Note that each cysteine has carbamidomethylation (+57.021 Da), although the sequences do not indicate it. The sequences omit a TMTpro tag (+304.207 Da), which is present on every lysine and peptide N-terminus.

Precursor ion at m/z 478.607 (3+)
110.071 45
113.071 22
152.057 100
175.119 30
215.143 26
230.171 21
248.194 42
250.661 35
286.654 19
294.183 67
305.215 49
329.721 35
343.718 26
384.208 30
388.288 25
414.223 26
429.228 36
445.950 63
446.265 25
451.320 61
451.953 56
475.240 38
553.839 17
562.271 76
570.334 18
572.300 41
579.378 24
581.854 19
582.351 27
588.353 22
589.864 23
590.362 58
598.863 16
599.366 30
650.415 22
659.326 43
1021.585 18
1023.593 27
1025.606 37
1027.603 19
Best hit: RGS[+79.9663]VAQK (confidence 99%)
PTMs: phosphorylation on S3
Molecular formula: C46[13C]14H107N14[15N]4O19P
Theoretical neutral mass: 1432.8049 Da
Bonds covered: 3 of 6
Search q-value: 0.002
Protein: Inactive tyrosine-protein kinase PEAK1 (PEAK1, Q9H792)
Location: 699-705
Taxon: Homo sapiens
Order not fixed by the main ion series: R1-V4
Annotated peaks: 451.320 y1, 579.378 y2, 650.415 y3, 294.183 b3-H3PO4²⁺, 343.718 b4-H3PO4²⁺, 445.950 prec-H3PO4³⁺, 305.215 cleaved tag

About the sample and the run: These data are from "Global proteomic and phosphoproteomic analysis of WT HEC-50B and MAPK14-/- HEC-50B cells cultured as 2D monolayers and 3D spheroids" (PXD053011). Organism: Homo sapiens. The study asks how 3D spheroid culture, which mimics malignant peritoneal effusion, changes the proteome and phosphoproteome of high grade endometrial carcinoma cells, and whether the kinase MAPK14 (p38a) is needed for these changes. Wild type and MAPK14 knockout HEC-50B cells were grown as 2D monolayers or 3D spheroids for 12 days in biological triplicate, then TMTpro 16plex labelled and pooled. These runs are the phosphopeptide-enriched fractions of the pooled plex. Recorded for this sample: strain: HEC-50B; material: cells; time: 12 days culture; extract: phosphopeptides (Fe-NTA enrichment); mixed conditions: wild type and MAPK14 knockout, 2D monolayer and 3D spheroid; fraction: 1. The digest was prepared with trypsin. How were the spectra acquired? On Orbitrap Exploris 480, using HCD.